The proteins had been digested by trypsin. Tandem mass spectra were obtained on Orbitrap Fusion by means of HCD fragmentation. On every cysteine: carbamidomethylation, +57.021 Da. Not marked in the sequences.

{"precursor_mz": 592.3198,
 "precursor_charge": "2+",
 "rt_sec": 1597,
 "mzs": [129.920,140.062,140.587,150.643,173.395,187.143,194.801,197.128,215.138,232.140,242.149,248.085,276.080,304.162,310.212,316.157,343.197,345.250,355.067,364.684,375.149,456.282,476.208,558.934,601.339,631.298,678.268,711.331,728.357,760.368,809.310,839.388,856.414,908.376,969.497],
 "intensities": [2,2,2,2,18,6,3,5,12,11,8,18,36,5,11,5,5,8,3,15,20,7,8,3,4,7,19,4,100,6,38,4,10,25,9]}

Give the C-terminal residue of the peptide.
R = arginine.

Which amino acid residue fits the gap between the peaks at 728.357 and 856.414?
It works out to 128.057, which fits glutamine (Q) (residue mass 128.059).

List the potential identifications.
ITLQPPTEER
Conf.: 99%
Alternative assignments: nothing close

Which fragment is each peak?
- a2, 187.14
- b2-H2O, 197.13
- b2, 215.14
- int LQ, 242.15
- y2, 304.16
- b3-H2O, 310.21
- y5²⁺, 316.16
- int TLQ, 343.20
- y6²⁺, 364.68
- b4, 456.28
- y5, 631.30
- y6-NH3, 711.33
- y6, 728.36
- y7-NH3, 839.39
- y7, 856.41
- y8, 969.50

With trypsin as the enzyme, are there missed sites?
None were missed.

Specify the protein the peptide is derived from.
Ribosome-recycling factor (frr, A0A0D8FWE9), residues 105 to 114.